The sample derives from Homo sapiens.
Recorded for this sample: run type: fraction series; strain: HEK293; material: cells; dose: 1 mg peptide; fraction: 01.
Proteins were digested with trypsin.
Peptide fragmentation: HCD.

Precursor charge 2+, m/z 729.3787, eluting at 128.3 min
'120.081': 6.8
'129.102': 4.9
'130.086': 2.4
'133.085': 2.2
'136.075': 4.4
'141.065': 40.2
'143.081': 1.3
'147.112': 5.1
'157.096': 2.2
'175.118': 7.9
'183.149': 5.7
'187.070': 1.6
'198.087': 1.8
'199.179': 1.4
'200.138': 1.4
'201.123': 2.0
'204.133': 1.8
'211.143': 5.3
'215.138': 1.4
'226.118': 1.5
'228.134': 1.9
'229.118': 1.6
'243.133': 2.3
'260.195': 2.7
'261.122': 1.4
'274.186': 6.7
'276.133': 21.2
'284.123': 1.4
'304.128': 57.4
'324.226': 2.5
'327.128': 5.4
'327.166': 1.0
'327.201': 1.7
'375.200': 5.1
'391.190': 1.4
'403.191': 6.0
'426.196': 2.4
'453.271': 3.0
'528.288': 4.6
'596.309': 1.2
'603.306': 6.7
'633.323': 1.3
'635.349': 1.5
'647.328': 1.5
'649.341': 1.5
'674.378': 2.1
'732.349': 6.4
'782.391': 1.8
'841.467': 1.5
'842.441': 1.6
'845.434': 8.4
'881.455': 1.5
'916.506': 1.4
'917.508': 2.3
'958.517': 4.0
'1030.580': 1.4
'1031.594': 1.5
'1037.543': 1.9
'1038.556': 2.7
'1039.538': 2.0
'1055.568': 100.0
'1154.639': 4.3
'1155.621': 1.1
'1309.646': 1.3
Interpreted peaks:
175.118: y1 +R
274.186: y2 +V
603.306: y5 +AEE
732.349: y6 +E
845.434: y7 +L
958.517: y8 +L
1055.568: y9 +P
528.288: y9(2+)
1154.639: y10 +V
141.065: b1 +[+43.0058]-P
304.128: b2 +Y
276.133: a2
375.200: a3
183.149: internal PL-28
201.123: internal EV-28
211.143: internal PL
215.138: internal LE-28
229.118: internal EV
243.133: internal LE
324.226: internal PLL
453.271: internal PLLE
136.075: Y immonium
Interpretation: [+43.0058]-PYVPLLEAEEVR
Confidence: firm
Modifications: carbamylation on the N-terminus; Calculated monoisotopic mass: 1456.7562 Da; Explained intensity: 77%; Bonds covered: 9 of 11; Source protein: ATP-dependent RNA helicase DHX30 (DHX30, Q7L2E3); Residues: 401-412; Observed mass: 1456.743 Da; Residues the ladder does not order: A8-E10